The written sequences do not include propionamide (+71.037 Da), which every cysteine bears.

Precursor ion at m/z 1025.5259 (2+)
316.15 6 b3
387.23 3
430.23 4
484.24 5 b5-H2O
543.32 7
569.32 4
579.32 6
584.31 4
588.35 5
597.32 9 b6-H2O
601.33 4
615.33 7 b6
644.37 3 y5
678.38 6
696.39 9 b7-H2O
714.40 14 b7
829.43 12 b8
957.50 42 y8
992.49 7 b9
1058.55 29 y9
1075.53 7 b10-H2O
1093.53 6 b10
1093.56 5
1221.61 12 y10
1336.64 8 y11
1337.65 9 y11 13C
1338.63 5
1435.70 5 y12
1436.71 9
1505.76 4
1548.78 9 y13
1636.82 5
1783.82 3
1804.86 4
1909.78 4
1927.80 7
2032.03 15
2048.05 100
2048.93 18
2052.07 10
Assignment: IDSVSLVDYTPTDQDLLR
P(correct): 90%
Modifications: none
Chemical formula: C89H144N22O33
Precursor error: +5.2 ppm
Share of listed intensity explained: 46%
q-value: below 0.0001

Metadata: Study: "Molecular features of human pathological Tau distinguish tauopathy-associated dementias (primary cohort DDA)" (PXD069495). Sample source (organism): Homo sapiens. Conditions of this sample: material: cerebral cortex; clinical group: chronic traumatic encephalopathy; extract: sarkosyl-insoluble fraction. The enzyme used for digestion was trypsin. Acquisition instrument: timsTOF Pro.